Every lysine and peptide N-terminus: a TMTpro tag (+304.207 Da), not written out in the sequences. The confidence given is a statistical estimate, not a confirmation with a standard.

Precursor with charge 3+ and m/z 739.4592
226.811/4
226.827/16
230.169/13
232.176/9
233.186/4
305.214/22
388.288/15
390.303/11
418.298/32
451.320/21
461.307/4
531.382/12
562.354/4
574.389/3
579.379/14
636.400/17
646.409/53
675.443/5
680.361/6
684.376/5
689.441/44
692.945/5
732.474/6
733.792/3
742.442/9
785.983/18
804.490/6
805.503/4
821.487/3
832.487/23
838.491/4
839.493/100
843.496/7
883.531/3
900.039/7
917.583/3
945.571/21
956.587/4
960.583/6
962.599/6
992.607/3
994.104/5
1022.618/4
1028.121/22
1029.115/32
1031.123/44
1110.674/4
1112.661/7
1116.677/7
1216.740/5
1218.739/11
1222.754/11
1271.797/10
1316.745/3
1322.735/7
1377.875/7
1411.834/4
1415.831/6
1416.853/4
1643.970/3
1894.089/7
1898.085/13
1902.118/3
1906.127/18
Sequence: ILDWIKPYQK
Posterior probability: 99%
Chemical formula: C88[13C]21H173N17[15N]6O24
Precursor mass error: +0.3 ppm
Explained intensity: 58%
Precursor neutral mass: 2215.356 Da
What each peak is: 451.32 is y1; 579.38 is y2; 742.44 is y3; 839.49 is y4; 1271.80 is y5; 636.40 is y5^2+; 692.95 is y6^2+; 785.98 is y7^2+; 843.50 is y8^2+; 900.04 is y9^2+; 418.30 is b1; 531.38 is b2; 646.41 is b3; 832.49 is b4; 945.57 is b5; 1377.88 is b6; 689.44 is b6^2+; 883.53 is b9^2+; 562.35 is y2-NH3; 821.49 is y4-H2O; 390.30 is a1; 804.49 is a4; 917.58 is a5; 732.47 is internal WIK; 305.21 is whole tag

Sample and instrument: Digestion: trypsin. The measurements were made on Orbitrap Fusion Lumos.